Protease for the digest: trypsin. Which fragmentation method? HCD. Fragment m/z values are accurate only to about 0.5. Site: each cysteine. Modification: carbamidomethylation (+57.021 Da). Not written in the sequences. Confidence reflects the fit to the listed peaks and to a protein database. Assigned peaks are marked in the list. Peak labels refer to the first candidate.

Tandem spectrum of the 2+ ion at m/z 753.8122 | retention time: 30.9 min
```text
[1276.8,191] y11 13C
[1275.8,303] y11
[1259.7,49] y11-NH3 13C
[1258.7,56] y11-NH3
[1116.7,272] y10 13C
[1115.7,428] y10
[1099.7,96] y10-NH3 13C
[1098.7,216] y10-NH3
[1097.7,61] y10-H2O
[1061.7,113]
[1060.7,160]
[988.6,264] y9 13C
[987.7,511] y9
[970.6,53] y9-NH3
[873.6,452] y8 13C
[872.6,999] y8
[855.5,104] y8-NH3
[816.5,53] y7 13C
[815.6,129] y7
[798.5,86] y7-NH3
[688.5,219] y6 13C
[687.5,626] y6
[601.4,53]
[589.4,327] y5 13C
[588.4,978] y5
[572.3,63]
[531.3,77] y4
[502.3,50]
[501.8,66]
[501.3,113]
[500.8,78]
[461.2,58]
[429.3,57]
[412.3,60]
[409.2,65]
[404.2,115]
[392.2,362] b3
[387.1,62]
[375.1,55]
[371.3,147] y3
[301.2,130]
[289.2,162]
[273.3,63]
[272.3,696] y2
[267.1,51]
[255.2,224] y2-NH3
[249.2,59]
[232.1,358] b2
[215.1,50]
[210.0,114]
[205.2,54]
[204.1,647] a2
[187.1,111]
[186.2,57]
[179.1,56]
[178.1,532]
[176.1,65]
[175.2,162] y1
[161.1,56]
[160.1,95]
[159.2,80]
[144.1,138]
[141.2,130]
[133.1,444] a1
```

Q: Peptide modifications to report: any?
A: No, none.

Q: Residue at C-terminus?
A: Arginine, symbol R.

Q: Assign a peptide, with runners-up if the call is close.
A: CACQDGQVGCVPR
Match confidence: 0.99
Not ruled out: n/a